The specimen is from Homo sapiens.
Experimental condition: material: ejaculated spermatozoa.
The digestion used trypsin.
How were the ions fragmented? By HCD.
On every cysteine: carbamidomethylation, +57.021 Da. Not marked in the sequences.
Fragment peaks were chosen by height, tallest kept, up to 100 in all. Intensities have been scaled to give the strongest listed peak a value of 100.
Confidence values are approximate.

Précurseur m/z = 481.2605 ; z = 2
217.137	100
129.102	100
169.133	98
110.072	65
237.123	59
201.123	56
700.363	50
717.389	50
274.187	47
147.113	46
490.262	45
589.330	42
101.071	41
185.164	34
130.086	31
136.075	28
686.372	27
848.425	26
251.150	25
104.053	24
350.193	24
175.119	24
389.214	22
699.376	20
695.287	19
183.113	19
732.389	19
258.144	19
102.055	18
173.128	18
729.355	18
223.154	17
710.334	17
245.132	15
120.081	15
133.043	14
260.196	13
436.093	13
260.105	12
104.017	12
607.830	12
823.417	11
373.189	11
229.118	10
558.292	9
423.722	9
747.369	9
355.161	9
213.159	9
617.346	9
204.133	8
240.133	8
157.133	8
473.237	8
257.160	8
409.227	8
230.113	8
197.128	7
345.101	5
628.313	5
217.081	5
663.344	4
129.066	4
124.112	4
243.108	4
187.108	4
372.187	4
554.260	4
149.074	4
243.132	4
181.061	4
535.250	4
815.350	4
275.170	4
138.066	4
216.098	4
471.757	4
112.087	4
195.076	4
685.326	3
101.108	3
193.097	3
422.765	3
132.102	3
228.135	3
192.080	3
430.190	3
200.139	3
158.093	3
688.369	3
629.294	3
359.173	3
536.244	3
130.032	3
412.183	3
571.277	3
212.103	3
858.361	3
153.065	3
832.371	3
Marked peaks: 147.113 (y1), 275.170 (y2), 389.214 (y3), 490.262 (y4), 589.330 (y5), 717.389 (y6), 848.425 (y7), 245.132 (b2), 373.189 (b3), 129.102 (y1-H2O), 130.086 (y1-NH3), 257.160 (y2-H2O), 258.144 (y2-NH3), 372.187 (y3-NH3), 473.237 (y4-NH3), 237.123 (y4-NH3 2+), 699.376 (y6-H2O), 700.363 (y6-NH3), 350.193 (y6-H2O 2+), 217.137 (a2), 359.173 (internal MQV), 101.071 (Q immonium), 101.108 (K immonium), 104.053 (M immonium)
Sequence: IMQVTNQK (99%)
Modifications: none | Error: +0.2 ppm | Share of listed intensity explained: 46% | Bond coverage: 7 of 7 | From protein: Dynein axonemal heavy chain 8 (DNAH8, Q96JB1) | Residues: 1721-1728 | Organism: Homo sapiens | Precursor neutral mass: 960.506 Da